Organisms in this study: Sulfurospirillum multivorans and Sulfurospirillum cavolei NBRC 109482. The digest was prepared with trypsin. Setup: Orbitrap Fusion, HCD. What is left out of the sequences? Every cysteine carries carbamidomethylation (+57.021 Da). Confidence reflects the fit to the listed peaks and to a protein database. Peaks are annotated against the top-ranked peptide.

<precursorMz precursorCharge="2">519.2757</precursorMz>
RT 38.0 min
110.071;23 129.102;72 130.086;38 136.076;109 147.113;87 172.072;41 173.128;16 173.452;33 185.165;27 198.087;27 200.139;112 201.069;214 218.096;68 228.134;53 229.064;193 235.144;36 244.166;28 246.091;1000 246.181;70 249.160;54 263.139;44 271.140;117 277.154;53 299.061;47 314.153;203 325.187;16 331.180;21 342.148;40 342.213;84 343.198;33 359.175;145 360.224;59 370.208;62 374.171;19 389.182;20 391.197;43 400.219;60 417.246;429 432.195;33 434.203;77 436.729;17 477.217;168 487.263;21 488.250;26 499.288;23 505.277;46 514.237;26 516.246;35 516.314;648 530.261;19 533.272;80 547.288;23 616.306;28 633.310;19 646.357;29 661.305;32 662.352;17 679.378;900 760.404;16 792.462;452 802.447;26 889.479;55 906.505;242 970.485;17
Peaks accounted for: 147.113 (y1 +K) | 246.181 (y2 +V) | 360.224 (y3 +N) | 417.246 (y4 +G) | 516.314 (y5 +V) | 679.378 (y6 +Y) | 792.462 (y7 +I) | 906.505 (y8 +N) | 246.091 (b2 +MN) | 359.175 (b3 +I) | 129.102 (y1-H2O) | 130.086 (y1-NH3) | 342.213 (y3-H2O) | 343.198 (y3-NH3) | 400.219 (y4-NH3) | 499.288 (y5-NH3) | 662.352 (y6-NH3) | 889.479 (y8-NH3) | 229.064 (b2-NH3) | 342.148 (b3-NH3) | 661.305 (b6-NH3) | 218.096 (a2) | 331.180 (a3) | 172.072 (GN internal) | 200.139 (NI-CO internal) | 228.134 (NI internal) | 235.144 (YV-CO internal) | 249.160 (IY-CO internal) | 263.139 (YV internal) | 271.140 (VGN internal) | 277.154 (IY internal) | 370.208 (VGNV internal) | 391.197 (NIY internal) | 434.203 (YVGN internal) | 136.076 (Imm-Y)
Top hit: MNIYVGNVK
Assignment confidence: almost certain
Alternative assignments: none
Chemical formula: C46H76N12O13S; Theoretical neutral mass: 1036.5376 Da; Mass error: -0.7 ppm; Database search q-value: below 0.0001; Measured neutral mass: 1036.537 Da; Residues the ladder does not order: none